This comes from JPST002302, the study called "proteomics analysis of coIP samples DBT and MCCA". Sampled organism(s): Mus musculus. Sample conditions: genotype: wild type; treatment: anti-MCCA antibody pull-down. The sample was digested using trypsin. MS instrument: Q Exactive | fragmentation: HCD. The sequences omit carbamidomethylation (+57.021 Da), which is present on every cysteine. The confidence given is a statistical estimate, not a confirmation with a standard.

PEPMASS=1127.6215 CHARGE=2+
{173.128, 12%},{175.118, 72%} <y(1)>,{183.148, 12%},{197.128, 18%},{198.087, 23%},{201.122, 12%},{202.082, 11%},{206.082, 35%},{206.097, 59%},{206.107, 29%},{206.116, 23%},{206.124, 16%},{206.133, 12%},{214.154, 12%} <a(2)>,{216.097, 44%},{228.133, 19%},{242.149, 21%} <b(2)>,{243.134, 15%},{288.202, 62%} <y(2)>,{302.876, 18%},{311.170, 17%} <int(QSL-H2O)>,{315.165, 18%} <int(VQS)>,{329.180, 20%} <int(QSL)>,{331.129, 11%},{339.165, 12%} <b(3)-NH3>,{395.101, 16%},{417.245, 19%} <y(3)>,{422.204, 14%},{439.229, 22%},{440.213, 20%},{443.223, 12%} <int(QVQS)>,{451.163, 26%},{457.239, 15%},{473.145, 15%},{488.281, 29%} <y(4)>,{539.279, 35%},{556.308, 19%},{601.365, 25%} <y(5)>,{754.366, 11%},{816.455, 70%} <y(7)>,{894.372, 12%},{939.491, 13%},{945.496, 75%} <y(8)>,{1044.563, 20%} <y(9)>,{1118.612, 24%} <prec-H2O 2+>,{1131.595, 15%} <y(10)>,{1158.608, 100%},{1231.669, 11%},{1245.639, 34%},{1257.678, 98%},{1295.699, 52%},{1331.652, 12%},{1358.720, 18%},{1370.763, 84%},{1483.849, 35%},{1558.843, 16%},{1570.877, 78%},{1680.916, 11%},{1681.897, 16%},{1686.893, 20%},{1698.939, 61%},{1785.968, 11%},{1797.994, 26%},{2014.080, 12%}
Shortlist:
- QLNQVQSLIVSVESQLAEIR, probability 0.98
Intensity explained: 29%
Cleavages seen: 10 of 19
Order not fixed by the main ion series: Q1-L2, N3-V10, S14-Q15